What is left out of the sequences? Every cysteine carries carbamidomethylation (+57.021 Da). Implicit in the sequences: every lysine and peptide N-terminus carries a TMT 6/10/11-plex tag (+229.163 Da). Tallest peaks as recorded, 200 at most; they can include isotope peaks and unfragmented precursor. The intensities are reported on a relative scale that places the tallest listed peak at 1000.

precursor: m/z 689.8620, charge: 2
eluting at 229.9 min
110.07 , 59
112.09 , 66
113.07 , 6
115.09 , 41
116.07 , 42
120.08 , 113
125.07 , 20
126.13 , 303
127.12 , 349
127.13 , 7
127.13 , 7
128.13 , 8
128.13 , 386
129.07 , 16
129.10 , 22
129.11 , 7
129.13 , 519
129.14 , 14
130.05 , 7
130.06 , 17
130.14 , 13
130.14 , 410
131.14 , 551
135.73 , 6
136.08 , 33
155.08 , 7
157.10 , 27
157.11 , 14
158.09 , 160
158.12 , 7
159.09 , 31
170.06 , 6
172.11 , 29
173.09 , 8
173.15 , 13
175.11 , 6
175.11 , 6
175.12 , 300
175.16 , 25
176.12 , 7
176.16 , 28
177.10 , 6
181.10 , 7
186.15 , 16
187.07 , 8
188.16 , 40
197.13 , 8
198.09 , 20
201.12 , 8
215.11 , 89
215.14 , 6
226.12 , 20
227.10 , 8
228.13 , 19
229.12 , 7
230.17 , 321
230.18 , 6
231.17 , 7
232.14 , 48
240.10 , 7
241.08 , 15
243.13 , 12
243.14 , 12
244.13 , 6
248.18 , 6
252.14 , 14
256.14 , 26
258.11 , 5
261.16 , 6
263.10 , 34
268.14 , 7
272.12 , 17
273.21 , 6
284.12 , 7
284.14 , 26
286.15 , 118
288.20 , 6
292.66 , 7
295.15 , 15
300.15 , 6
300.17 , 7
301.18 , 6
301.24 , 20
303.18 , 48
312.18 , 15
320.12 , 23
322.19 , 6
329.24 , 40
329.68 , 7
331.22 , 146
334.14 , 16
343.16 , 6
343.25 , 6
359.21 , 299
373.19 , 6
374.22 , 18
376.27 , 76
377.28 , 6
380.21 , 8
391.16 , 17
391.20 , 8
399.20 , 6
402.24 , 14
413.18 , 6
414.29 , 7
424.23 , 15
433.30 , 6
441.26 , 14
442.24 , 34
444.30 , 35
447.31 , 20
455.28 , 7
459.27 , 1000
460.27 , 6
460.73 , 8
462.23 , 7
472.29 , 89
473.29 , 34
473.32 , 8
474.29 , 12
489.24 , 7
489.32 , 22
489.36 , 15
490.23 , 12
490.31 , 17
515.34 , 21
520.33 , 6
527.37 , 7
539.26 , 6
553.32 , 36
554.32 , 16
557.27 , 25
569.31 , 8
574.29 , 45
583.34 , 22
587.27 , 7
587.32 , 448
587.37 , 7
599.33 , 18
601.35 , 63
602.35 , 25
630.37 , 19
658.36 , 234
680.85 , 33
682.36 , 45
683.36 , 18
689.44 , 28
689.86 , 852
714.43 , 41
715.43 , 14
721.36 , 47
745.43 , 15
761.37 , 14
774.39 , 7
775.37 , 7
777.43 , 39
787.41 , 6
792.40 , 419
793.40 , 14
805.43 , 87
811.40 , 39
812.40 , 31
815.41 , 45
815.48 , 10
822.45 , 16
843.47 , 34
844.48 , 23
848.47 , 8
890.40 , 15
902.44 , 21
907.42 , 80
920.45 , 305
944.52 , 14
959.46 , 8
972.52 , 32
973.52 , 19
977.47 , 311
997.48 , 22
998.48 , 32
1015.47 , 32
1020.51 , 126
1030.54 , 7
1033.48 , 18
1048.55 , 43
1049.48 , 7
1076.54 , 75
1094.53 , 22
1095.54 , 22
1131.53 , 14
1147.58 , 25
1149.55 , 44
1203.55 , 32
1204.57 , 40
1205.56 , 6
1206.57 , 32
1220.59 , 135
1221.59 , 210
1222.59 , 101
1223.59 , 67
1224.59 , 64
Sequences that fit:
  ELDAFDGVAGR: near certain
Mods: only the fixed ones | Molecular formula: C57[13C]4H96N15[15N]O20 | Calculated monoisotopic mass: 1377.7091 Da | Intensity explained: 77% | Backbone bonds with an ion: 10 of 10 | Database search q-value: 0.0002 | Order not shown by the fragments: none
Fragment ions:
y1 175.12
y2 232.14
y3 303.18
y4 402.24
y5 459.27
y6 574.29
y7 721.36
y8 792.40
y9 907.42
y10 1020.51
b1 359.21
b2 472.29
b3 587.32
b4 658.36
b5 805.43
b6 920.45
b7 977.47
b8 1076.54
b9 1147.58
y1-H2O 157.11
y1-NH3 158.09
y2-NH3 215.11
y3-NH3 286.15
y5-NH3 442.24
y6-NH3 557.27
y8-H2O 774.39
y8-NH3 775.37
y9-NH3 890.40
b3-H2O 569.31
b5-H2O 787.41
b6-H2O 902.44
b7-H2O 959.46
a1 331.22
a2 444.30
a4 630.37
a5 777.43
a8 1048.55
prec-H2O++ 680.85
prec++ 689.86
int. AG 129.07
int. GV-CO 129.10
int. GV 157.10
int. DA 187.07
int. LD-CO 201.12
int. GVA 228.13
int. LD 229.12
int. FD 263.10
int. DGV 272.12
int. LDA 300.15
int. FDG 320.12
int. DAF 334.14
int. DGVA 343.16
int. AFDG 391.16
R-NH3 immonium 112.09
F immonium 120.08
R immonium 129.11
cleaved tag 230.17
tag reporter 126.13
tag reporter 127.12
tag reporter 127.13
tag reporter 127.13
tag reporter 128.13
tag reporter 128.13
tag reporter 129.13
tag reporter 129.14
tag reporter 130.14
tag reporter 130.14
tag reporter 131.14
y1 M+1 176.12
cleaved tag M+1 231.17
y5 M+1 460.27
y8 M+1 793.40

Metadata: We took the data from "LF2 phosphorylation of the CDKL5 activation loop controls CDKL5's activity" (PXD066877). Species: Chlamydomonas reinhardtii. Experimental condition: method: TMT 6-plex, Q Exactive Plus. Digestion protease: trypsin. The fragmentation method was HCD.